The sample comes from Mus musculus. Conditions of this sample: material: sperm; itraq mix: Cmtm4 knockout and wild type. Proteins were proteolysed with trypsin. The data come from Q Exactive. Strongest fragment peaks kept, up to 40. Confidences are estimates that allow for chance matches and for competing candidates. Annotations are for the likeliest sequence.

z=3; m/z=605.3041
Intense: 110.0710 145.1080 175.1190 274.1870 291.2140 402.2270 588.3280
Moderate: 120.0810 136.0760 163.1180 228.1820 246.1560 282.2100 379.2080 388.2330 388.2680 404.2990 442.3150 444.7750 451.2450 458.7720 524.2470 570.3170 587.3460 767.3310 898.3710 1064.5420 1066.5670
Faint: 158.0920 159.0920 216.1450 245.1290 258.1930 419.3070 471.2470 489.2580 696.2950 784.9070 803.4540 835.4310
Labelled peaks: y1 175.12, y3 379.21, y6 696.30, y7 767.33, y8 898.37, b4 803.45, b4^2 402.23, b5^2 458.77, y1-NH3 158.09, a1 246.16, imm F 120.08, intact tag 145.11
Putative peptide: [iTRAQ4plex]-EK[iTRAQ4plex]EQLMASDDFGR, near certain
Modified residues: an iTRAQ 4-plex tag on the N-terminus and an iTRAQ 4-plex tag on K2 | Theoretical neutral mass: 1812.8920 Da | Intensity explained: 29% | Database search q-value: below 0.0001 | Order taken from the database: E1-Q4, S8-D10, F11-G12